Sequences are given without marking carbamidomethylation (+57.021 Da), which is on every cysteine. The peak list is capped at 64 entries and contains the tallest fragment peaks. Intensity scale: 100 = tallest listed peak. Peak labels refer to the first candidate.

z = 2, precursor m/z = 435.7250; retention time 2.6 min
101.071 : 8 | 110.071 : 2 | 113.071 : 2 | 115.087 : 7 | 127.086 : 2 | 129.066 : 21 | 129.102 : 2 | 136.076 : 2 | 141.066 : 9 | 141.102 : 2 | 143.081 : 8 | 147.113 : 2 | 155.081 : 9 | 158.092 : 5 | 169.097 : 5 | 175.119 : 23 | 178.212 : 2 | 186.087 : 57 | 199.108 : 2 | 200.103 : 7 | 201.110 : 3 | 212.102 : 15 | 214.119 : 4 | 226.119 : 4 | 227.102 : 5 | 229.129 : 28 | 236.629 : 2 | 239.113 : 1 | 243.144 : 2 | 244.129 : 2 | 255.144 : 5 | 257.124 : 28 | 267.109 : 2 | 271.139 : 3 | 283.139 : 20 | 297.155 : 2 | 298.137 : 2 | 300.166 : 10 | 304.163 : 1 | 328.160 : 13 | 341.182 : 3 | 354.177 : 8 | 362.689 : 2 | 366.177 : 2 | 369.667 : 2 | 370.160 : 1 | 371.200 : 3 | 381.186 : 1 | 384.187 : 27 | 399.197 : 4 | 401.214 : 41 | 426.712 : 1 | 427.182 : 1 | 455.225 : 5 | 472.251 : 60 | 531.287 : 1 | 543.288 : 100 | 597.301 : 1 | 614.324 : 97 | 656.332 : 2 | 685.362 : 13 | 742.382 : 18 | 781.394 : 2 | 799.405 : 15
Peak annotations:
mz,ion
175.12,y1
304.16,y2
401.21,y3
472.25,y4
543.29,y5
614.32,y6
685.36,y7
742.38,y8
799.41,y9
129.07,b2
186.09,b3
257.12,b4
328.16,b5
399.20,b6
384.19,y3-NH3
455.23,y4-NH3
597.30,y6-NH3
362.69,y8-H2O++
781.39,y9-H2O
239.11,b4-H2O
381.19,b6-H2O
101.07,a2
158.09,a3
229.13,a4
300.17,a5
371.20,a6
115.09,AA-CO internal
141.10,AP-CO internal
143.08,AA internal
169.10,AP internal
199.11,PE-CO internal
200.10,GAA internal
214.12,AAA internal
227.10,PE internal
271.14,GAAA internal
298.14,APE internal
Peptide call: AGGAAAAPER - confident
Modified residues: none; Elemental formula: C35H59N13O13; Calculated mass: 869.4355 Da; Precursor mass error: -0.1 ppm; Intensity explained: 85%

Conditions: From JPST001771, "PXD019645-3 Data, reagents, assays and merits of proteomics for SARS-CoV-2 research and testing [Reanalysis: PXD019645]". Recorded for this sample: material: cells. The protease used was trypsin. Recorded on Orbitrap Fusion Lumos.